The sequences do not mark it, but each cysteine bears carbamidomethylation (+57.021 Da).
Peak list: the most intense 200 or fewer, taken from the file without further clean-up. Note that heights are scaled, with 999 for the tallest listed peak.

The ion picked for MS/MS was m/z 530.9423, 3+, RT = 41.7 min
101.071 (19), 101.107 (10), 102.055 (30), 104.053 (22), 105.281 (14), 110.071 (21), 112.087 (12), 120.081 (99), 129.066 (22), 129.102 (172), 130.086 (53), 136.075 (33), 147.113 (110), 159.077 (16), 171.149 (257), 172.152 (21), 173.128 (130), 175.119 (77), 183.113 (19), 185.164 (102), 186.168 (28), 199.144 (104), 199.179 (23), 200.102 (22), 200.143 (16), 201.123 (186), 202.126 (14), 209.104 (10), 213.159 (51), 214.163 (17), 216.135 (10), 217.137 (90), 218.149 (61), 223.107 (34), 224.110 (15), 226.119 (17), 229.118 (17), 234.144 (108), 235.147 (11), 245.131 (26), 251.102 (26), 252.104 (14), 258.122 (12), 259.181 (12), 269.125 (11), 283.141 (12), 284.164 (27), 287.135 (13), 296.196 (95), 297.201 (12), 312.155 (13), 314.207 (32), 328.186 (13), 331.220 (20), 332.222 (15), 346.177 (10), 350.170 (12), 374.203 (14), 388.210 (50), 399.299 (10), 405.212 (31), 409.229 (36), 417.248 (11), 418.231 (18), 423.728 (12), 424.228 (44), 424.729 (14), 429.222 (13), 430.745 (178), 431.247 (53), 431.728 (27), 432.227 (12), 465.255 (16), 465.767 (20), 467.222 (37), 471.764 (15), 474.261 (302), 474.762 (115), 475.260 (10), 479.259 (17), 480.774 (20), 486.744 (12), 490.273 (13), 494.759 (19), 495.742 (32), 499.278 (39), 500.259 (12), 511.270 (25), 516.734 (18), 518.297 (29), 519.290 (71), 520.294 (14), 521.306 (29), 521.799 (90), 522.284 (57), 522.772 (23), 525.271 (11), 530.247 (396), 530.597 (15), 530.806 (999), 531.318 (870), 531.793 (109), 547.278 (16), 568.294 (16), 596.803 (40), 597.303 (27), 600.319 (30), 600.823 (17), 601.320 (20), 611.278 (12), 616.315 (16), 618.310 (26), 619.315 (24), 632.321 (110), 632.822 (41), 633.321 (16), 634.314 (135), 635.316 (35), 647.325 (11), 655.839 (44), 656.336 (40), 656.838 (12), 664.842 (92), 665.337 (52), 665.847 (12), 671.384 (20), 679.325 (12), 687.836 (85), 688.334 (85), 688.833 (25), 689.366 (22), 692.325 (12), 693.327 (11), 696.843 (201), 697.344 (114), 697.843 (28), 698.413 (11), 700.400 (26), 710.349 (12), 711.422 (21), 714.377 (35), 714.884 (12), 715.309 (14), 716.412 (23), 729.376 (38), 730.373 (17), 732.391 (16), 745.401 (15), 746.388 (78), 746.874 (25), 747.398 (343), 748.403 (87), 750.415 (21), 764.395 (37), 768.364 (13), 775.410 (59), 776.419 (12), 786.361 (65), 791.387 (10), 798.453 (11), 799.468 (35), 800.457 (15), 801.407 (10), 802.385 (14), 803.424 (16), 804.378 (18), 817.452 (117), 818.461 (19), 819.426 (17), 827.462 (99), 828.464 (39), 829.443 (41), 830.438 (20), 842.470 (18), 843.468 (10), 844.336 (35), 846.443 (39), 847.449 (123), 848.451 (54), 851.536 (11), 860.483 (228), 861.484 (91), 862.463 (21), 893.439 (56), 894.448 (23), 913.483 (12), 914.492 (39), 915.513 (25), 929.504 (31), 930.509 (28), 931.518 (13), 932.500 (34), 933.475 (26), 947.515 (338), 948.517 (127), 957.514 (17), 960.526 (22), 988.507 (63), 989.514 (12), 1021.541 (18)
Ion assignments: 175.12 [y1 +R]; 405.21 [y3 +TE]; 518.30 [y4 +I]; 764.40 [y6 +VM(+15.99)]; 893.44 [y7 +E]; 1021.54 [y8 +K]; 511.27 [y8^2+]; 568.29 [y9^2+ +N]; 596.80 [y10^2+ +G]; 632.32 [y11^2+ +A]; 696.84 [y12^2+ +E]; 199.14 [b2 +VV]; 328.19 [b3 +E]; 287.14 [y2-NH3]; 700.40 [y6-CH4SO]; 829.44 [y7-CH4SO]; 600.32 [y11-CH4SO^2+]; 664.84 [y12-CH4SO^2+]; 687.84 [y12-H2O^2+]; 688.33 [y12-NH3^2+]; 171.15 [a2]; 525.27 [p-NH3^3+]; 101.11 [Imm-K]; 102.06 [Imm-E]; 104.05 [Imm-M]; 112.09 [Imm-R-NH3]; 172.15 [a2 13C]; 597.30 [y10^2+ 13C]; 600.82 [y11-CH4SO^2+ 13C]; 601.32 [y11-CH4SO^2+ 13C2]; 632.82 [y11^2+ 13C]; 633.32 [y11^2+ 13C2]; 688.83 [y12-NH3^2+ 13C]; 697.34 [y12^2+ 13C]; 697.84 [y12^2+ 13C2]; 894.45 [y7 13C]
Proposed peptides:
* VVEAGNKEVM(+15.99)ITER | confident, 99%
Mods: oxidation on M10
Precursor error: -2.0 ppm
Matched intensity: 17%
Cleavages seen: 10 of 13
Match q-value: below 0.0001
Precursor neutral mass: 1589.805 Da
Stretches of unproven order: V9-M10, T12-E13

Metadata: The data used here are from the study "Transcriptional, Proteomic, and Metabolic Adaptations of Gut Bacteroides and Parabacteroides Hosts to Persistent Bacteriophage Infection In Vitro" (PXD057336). The digesting enzyme was trypsin. The instrument was Orbitrap Exploris 480, and the fragmentation method was HCD.